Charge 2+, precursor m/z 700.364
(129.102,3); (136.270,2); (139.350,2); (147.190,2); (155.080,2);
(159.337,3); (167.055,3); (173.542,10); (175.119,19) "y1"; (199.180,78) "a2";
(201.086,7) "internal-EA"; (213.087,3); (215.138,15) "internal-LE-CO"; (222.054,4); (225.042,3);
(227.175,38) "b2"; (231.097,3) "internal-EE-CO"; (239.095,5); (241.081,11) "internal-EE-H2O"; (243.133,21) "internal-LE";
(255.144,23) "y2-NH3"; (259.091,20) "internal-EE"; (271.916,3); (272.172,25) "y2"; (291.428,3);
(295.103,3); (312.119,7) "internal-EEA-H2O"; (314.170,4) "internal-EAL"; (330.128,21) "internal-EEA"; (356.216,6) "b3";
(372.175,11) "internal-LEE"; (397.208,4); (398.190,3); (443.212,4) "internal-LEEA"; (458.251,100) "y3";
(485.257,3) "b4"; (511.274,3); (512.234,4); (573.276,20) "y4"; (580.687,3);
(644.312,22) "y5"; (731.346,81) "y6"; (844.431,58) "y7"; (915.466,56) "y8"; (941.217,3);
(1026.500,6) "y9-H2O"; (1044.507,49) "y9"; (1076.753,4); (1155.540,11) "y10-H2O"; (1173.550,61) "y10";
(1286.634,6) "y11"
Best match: LLEEALSADWPR (prob. 0.99)
Mods: none | Molecular formula: C63H98N16O20 | Theoretical neutral mass: 1398.7143 Da | Matched intensity: 91% | Bond coverage: 11 of 11 | Observed mass: 1398.713 Da

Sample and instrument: For digestion, trypsin was used. Measured on Orbitrap Fusion.